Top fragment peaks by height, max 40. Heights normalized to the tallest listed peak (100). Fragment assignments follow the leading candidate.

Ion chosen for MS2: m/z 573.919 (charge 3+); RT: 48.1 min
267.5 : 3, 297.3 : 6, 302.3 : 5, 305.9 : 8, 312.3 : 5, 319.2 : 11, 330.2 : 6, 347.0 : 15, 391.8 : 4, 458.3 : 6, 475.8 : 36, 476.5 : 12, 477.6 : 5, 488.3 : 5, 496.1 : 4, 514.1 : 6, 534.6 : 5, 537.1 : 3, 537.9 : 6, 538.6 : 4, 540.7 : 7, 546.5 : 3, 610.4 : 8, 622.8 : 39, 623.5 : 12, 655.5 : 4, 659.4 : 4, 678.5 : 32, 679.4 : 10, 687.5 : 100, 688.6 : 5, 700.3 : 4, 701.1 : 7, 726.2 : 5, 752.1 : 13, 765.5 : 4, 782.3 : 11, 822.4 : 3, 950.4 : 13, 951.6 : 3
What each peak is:
ion	m/z
y(4)	610.4
y(6)	782.3
y(6)++	391.8
y(8)	950.4
y(8)++	475.8
y(10)++	622.8
y(11)++	687.5
b(2)	347.0
y(11)-H2O++	678.5
b(5)-H2O	752.1
a(2)	319.2
y(8) isotope	951.6
Shortlist:
1. C[+57.0215]WEFFPAGDC[+57.0215]FRK 99%
PTMs: carbamidomethylation on C1 and carbamidomethylation on C10
Cleavages seen: 5 of 12
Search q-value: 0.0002
Source protein: Ryanodine receptor 2 (Ryr2, E9Q401)
Residues: 4947-4959
Measured neutral mass: 1718.735 Da
Order not fixed by the main ion series: C1-W2, P6-A7, G8-D9, C10-K13

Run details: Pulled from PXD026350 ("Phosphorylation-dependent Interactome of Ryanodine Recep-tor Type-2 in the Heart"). Sampled organism(s): Mus musculus. Sample details: material: heart ventricle lysate. Proteins were cut into peptides with trypsin. The instrument in this experiment was LTQ Orbitrap Discovery; ions were fragmented by CID. Fragment m/z values are accurate only to about 0.5.